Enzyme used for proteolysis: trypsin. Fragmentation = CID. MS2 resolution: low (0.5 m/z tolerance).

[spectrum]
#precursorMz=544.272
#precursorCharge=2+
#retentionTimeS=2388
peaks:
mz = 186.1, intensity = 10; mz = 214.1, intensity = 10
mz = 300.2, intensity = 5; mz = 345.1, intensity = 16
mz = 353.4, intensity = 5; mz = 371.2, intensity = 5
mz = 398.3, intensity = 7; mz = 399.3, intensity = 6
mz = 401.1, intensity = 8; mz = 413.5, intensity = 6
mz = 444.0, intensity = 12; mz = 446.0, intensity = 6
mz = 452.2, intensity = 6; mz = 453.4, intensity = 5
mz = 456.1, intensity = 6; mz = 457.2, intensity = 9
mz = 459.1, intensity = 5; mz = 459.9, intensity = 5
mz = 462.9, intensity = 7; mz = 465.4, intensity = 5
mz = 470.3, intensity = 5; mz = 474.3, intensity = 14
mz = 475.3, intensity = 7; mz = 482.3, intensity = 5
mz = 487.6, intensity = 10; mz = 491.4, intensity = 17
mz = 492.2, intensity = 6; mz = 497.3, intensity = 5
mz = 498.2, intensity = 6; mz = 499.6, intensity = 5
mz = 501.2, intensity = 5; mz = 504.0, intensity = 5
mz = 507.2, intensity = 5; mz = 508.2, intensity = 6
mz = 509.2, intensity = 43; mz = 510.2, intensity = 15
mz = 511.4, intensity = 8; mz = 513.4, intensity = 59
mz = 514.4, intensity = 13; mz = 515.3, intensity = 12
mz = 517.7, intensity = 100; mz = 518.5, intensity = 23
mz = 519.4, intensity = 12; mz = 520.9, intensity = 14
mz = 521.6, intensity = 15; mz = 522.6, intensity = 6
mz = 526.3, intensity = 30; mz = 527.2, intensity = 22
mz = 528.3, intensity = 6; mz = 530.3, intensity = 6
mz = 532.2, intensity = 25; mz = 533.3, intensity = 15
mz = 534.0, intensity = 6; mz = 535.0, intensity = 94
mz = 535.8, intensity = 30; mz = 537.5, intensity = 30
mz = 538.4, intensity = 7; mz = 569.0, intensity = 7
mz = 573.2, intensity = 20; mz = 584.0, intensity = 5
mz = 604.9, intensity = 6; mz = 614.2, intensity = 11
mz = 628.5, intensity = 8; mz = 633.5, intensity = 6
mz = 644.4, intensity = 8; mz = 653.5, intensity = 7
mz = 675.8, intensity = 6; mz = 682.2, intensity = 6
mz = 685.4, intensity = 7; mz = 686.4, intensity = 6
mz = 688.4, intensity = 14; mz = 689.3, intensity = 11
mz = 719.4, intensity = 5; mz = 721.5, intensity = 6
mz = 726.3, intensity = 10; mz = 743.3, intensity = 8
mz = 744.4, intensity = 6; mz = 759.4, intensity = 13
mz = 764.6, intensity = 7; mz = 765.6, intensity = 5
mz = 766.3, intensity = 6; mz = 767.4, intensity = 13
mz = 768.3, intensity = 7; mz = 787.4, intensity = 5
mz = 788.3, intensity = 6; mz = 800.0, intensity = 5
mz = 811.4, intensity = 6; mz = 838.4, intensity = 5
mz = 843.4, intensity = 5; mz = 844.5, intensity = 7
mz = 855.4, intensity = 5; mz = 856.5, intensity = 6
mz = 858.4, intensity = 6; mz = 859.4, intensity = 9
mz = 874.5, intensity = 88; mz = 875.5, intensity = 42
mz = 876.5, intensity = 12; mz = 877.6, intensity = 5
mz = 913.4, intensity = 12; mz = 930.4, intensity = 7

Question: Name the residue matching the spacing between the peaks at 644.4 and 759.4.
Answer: The gap equals 115.0 and corresponds to aspartate (D), which has a residue mass of 115.0.

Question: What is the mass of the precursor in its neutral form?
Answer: Multiplying (m/z − 1.00728) by 2 gives a neutral mass of 1086.529 Da.

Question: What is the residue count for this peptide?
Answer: The peptide is 10 residues long.

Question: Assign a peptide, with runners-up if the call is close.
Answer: NVDDAVEGLR [99%]

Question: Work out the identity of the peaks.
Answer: 345.1 -> y3+; 474.3 -> y4+; 573.2 -> y5+; 644.4 -> y6+; 759.4 -> y7+; 874.5 -> y8+; 487.6 -> y9++; 214.1 -> b2+; 444.0 -> b4+; 614.2 -> b6+; 743.3 -> b7+; 913.4 -> b9+; 457.2 -> y4-NH3+; 856.5 -> y8-H2O+; 497.3 -> b5-H2O+; 498.2 -> b5-NH3+; 726.3 -> b7-NH3+; 186.1 -> a2+; 535.0 -> precursor-H2O++; 875.5 -> y8+ 13C